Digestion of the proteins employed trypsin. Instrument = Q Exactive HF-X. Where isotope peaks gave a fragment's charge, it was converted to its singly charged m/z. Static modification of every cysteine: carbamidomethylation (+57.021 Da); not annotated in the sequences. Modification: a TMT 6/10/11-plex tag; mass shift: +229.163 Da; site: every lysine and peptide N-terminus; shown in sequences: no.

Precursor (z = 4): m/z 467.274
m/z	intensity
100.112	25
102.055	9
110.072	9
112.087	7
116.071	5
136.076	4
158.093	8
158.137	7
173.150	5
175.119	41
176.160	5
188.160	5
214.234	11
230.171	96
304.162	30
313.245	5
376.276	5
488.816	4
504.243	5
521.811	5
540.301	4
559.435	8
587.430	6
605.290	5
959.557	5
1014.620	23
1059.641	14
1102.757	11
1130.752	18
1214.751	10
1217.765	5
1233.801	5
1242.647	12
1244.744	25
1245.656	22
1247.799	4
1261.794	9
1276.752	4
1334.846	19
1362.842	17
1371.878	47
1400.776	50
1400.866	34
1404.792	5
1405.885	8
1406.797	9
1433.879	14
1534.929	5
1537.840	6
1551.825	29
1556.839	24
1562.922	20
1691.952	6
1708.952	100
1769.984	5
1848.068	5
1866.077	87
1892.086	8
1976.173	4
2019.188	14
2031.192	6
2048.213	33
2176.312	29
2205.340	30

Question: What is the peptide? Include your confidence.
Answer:
1) KKGEMTAEER, probability 0.99

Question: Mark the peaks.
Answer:
102.06,imm E
112.09,imm R-17
158.09,y1-17
175.12,y1
230.17,cleaved tag
304.16,y2
504.24,y4
559.44,a1
587.43,b1
605.29,y5
1102.76,a4
1130.75,b4
1233.80,a5
1261.79,b5
1334.85,a6
1362.84,b6
1405.89,a7
1433.88,b7
1534.93,a8
1562.92,b8
1691.95,b9
1866.08,prec